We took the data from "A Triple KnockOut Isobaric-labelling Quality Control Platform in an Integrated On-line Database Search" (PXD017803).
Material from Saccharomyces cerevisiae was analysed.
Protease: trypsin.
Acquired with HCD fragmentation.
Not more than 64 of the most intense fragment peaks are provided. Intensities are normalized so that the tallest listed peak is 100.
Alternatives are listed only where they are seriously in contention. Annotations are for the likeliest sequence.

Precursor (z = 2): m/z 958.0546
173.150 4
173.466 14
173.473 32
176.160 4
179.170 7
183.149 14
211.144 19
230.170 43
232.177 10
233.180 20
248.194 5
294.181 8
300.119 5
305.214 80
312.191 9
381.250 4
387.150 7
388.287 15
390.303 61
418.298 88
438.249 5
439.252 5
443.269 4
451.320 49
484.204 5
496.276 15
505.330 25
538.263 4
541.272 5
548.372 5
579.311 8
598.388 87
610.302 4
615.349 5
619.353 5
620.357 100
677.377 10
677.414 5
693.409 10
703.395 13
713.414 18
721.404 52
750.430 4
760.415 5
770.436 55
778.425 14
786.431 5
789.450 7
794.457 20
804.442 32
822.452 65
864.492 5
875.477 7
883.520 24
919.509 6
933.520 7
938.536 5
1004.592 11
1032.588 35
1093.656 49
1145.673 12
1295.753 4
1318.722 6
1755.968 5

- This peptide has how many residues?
  Residue count: 12.

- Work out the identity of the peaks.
  183.149	PL-CO internal
211.144	PL internal
294.181	TPL-H2O internal
305.214	tag ion
312.191	TPL internal
381.250	PLIG internal
390.303	a1
418.298	b1
451.320	y1
496.276	PLIGD internal
505.330	b2
598.388	y2
620.357	b3
693.409	a4
703.395	b4-H2O
713.414	y3
721.404	b4
770.436	y4
794.457	a5
804.442	b5-H2O
822.452	b5
883.520	y5
919.509	b6
1004.592	a7
1032.588	b7
1093.656	y7
1145.673	b8
1295.753	y9

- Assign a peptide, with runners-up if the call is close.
  (itraq8)-ISDTTPLIGDFK(itraq8)
Match probability: 99%